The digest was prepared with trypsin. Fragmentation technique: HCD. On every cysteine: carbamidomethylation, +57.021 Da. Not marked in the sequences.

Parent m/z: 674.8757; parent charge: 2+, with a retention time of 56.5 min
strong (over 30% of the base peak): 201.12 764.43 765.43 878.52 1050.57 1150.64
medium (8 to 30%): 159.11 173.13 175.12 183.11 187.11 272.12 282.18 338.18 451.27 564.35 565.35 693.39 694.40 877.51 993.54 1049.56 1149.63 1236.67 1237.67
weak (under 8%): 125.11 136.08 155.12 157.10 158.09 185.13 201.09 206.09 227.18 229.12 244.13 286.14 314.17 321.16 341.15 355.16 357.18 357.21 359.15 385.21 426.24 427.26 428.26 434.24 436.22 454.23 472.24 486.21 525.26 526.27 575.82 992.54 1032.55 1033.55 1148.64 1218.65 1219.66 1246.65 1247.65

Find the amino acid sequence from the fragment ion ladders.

The 2+ precursor at m/z 674.8757 corresponds to a neutral mass of 1347.737 Da.

y-ion series, C-terminus onward, starting at 19.018 (water plus a proton):
y1 175.12: +156.10 = R
y2 338.18: +163.06 = Y
y3 451.27: +113.09 = L/I
y4 564.35: +113.08 = L/I
y5 693.39: +129.04 = E
y6 764.43: +71.04 = A
y7 877.51: +113.08 = L/I
y8 992.54: +115.03 = D
y9 1049.56: +57.02 = G
y10 1148.64: +99.08 = V
Beyond the last y ion, up to the whole peptide (MH+): 200.10 = perhaps L/I + S, or T + V (order unknown)

Starting from a proton (1.007), the b series reads from the N-terminus:
b2 201.12: +200.11 = perhaps L/I + S, or T + V (order unknown)
b? 357.21: +156.09 = perhaps R, or G + V (order unknown)
b? 472.24: +115.03 = D

Together the steps give [200.11]VGDLAELLYR, with each open stretch written as its mass. L = Leu or Ile.

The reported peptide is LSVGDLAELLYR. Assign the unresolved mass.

Gap 200.11 -> LS (200.116)
The peptide's calculated mass is 1347.740 Da.

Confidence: 99%
Interpreted peaks:
y1: 175.12
y2: 338.18
y3: 451.27
y4: 564.35
y5: 693.39
y6: 764.43
y7: 877.51
y8: 992.54
y9: 1049.56
y10: 1148.64
b2: 201.12
b4: 357.21
b5: 472.24
y1-NH3: 158.09
y2-NH3: 321.16
y3-NH3: 434.24
b2-H2O: 183.11
b3-H2O: 282.18
b5-H2O: 454.23
a2: 173.13
int(SVG): 244.13
int(VGD): 272.12
int(GDL): 286.14
int(LAE): 314.17
int(GDLA): 357.18
int(SVGD): 359.15
int(VGDL): 385.21
int(LAEL): 427.26
Y immonium: 136.08